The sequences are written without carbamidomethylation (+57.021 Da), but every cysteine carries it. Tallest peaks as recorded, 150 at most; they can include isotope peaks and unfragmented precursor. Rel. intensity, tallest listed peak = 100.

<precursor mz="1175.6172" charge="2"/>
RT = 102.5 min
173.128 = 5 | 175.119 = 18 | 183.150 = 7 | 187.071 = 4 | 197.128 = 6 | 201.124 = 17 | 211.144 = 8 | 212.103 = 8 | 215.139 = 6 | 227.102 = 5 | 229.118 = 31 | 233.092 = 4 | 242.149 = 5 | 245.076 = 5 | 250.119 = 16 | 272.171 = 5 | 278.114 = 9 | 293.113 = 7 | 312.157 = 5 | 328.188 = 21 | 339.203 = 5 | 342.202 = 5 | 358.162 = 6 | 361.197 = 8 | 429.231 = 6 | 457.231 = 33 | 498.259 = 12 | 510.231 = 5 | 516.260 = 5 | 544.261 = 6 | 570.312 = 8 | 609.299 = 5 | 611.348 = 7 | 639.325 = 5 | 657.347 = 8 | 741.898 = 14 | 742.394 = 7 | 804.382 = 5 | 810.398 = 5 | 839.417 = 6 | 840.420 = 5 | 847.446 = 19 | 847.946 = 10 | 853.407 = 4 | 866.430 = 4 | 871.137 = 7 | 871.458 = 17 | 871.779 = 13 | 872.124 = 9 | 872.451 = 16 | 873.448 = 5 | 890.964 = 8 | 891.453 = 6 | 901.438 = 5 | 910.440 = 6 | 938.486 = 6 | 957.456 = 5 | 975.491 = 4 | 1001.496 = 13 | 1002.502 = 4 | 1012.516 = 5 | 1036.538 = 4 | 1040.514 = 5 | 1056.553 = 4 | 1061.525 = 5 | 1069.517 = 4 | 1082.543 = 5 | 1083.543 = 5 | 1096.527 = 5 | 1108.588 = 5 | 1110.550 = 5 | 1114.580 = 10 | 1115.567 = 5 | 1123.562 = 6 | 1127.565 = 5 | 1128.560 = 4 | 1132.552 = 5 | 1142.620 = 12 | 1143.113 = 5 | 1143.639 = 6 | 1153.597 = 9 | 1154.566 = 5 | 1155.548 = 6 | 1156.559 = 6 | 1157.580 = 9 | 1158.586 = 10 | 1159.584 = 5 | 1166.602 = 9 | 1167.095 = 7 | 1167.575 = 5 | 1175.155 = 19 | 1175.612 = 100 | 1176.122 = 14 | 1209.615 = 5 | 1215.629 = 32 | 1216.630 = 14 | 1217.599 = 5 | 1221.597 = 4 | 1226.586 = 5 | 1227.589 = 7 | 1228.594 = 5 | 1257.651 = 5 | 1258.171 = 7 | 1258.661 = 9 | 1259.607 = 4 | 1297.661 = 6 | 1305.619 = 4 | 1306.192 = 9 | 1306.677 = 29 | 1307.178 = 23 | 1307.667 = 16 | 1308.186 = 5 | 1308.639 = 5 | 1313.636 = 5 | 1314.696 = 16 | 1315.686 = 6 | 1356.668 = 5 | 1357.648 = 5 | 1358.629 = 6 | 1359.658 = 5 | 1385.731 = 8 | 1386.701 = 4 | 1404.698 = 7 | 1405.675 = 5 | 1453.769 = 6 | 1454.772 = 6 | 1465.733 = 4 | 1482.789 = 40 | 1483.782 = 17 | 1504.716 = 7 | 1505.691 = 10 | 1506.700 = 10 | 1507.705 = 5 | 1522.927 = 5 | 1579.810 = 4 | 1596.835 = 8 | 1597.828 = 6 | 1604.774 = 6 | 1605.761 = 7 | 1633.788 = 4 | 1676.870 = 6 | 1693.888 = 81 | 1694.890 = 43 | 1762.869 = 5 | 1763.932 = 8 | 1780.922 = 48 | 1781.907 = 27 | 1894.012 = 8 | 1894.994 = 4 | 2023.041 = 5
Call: DLVEISPNPAVTLENFLHWR (confidence 0.99)
Modifications: none
Molecular formula: C108H164N28O31
Precursor error: +3.5 ppm
Share of listed intensity explained: 51%
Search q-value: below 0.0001
Source protein: Disintegrin and metalloproteinase domain-containing protein 15 (ADAM15, Q13444)
Protein positions: 269-288
Organism: Homo sapiens
Order not fixed by the main ion series: D1-L2, E14-F16
Assigned peaks: 175.119: y1 | 197.128: TL-H2O internal | 201.124: a2 | 212.103: PN internal | 215.139: TL internal | 229.118: b2 | 328.188: b3 | 342.202: LVE internal | 361.197: y2 | 457.231: b4 | 498.259: y3 | 570.312: b5 | 611.348: y4 | 657.347: b6 | 741.898: y12 2+ | 742.394: y12 2+ isotope | 847.446: y14 2+ | 847.946: y14 2+ isotope | 890.964: y15 2+ | 1001.496: y7 | 1002.502: y7 isotope | 1036.538: b10 | 1114.580: y8 | 1166.602: p-H2O 2+ | 1167.095: p-H2O 2+ isotope | 1175.612: p 2+ | 1176.122: p 2+ isotope | 1215.629: y9 | 1216.630: y9 isotope | 1297.661: y10-NH3 | 1314.696: y10 | 1385.731: y11 | 1482.789: y12 | 1483.782: y12 isotope | 1579.810: y13-NH3 | 1596.835: y13 | 1597.828: y13 isotope | 1676.870: y14-NH3 | 1693.888: y14 | 1694.890: y14 isotope | 1780.922: y15 | 1894.012: y16 | 2023.041: y17

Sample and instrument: Organism: Homo sapiens. Sample details: material: anti-Flag immunoprecipitate from whole-cell lysate; extract: Flag affinity pull-down, SDS-PAGE gel bands. Cleaved with trypsin. Acquired on Q Exactive HF with HCD.